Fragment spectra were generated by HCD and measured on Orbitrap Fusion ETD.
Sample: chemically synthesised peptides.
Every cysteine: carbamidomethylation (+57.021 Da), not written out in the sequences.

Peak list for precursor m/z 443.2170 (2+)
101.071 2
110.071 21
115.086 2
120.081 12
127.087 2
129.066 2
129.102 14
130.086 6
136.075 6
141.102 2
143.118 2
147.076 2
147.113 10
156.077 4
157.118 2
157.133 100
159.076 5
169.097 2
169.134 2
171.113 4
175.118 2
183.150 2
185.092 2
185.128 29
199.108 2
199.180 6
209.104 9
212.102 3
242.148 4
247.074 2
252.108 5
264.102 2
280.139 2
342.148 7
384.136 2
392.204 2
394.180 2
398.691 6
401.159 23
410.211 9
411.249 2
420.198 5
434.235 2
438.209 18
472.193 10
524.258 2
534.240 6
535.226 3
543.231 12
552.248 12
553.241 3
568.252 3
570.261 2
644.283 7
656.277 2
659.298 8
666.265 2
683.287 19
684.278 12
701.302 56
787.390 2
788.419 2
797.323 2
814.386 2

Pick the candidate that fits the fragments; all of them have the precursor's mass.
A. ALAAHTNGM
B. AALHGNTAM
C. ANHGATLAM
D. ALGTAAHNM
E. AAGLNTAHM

D, i.e. ALGTAAHNM. Compare the matched b and y ions: 3 for A, 1 for B, 2 for C, 9 for D and 1 for E.

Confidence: 0.99
Ions assigned: immonium H = 110.071; internal-LG-CO = 143.118; a2 = 157.133; internal-GT = 159.076; internal-LG = 171.113; b2 = 185.128; internal-AH = 209.104; b3 = 242.148; y2-NH3 = 247.074; internal-HN = 252.108; y2 = 264.102; internal-AAH = 280.139; y7-H2O++ = 342.148; y3-NH3 = 384.136; internal-AAHN = 394.180; y8-H2O++ = 398.691; y3 = 401.159; y4 = 472.193; y5 = 543.231; y6 = 644.283; y7-H2O = 683.287; y7-NH3 = 684.278; y7 = 701.302; y8 = 814.386